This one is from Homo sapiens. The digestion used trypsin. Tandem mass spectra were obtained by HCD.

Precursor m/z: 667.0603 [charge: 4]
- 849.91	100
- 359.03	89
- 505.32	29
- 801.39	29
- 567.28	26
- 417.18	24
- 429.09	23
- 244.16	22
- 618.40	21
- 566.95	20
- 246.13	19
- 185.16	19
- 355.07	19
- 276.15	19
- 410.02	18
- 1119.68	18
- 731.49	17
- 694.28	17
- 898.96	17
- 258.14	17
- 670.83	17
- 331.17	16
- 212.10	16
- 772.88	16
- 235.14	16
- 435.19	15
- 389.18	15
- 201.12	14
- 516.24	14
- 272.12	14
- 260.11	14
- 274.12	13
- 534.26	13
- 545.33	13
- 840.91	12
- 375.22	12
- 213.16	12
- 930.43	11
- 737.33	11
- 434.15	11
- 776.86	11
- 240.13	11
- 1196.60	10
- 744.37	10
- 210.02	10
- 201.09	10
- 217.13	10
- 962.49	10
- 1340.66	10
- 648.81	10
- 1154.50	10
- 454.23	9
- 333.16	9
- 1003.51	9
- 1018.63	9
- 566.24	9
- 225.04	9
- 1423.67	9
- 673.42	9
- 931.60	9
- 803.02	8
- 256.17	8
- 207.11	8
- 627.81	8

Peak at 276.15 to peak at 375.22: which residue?
The separation is 99.07, consistent with valine (V) at residue mass 99.07.

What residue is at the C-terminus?
K (lysine).

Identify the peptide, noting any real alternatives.
EAAYVC[Carbamidomethyl]LC[Carbamidomethyl]PGGFSGPHC[Carbamidomethyl]EKGLVEK [0.99]

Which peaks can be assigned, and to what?
b2 201.09; internal PGG 212.10; y2-H2O 258.14; b3 272.12; y2 276.15; y3 375.22; internal FSGP 389.18; b4-H2O 417.18; internal C[Carbamidomethyl]LC[Carbamidomethyl] 434.15; b4 435.19; b5-H2O 516.24; b5 534.26; y5 545.33; y16^3+ 566.95; y16^3+ isotope 567.28; y12^2+ 670.83; y6 673.42; b6 694.28; y13^2+ 744.37; y14^2+ 772.88; y15^2+ 801.39; y16-H2O^2+ 840.91; y16^2+ 849.91; y8 962.49; y10 1196.60; y12 1340.66

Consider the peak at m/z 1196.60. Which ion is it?
The signal at m/z 1196.60 corresponds to y10, namely the last 10 residues (PHCEKGLVEK), charge 1+.